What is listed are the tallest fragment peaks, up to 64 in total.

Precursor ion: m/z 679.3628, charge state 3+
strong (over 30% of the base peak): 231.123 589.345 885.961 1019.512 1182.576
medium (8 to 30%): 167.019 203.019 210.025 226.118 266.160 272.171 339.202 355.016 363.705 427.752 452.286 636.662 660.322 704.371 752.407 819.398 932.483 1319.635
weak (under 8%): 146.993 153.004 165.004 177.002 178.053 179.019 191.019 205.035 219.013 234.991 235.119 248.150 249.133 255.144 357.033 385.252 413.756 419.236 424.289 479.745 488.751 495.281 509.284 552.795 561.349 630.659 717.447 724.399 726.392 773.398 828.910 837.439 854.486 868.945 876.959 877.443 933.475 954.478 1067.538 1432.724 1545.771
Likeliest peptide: KHPQLLHYSIDDGFLPR
Conf.: near certain
Chemical formula: C94H142N26O25 | Calculated monoisotopic mass: 2035.0639 Da | Precursor mass error: +1.3 ppm | Explained intensity: 62% | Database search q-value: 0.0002 | Neutral mass: 2035.067 Da | Residues whose order the peaks leave open: G13-F14, P16-R17
Explained peaks:
y15^2 885.96
y5 589.35
y9 1019.51
y10 1182.58
b2 266.16
y11 1319.64
internal PQL 339.20
y7 819.40
y6 704.37
internal PQ 226.12
y8 932.48
internal PQLL 452.29
y11^2 660.32
y16^3 636.66
internal PQLLHY 752.41
b7^2 427.75
y2 272.17
y12 1432.72
y2-NH3 255.14
b2-H2O 248.15
b2-NH3 249.13
b8^2 509.28
y14^2 837.44
y15-H2O^2 876.96
internal HP 235.12
y15-NH3^2 877.44
y13^2 773.40
b9^2 552.80
b7-NH3^2 419.24
y3 385.25

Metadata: The biological material was derived from Arabidopsis thaliana. Digest: trypsin. Instrument used: Q Exactive.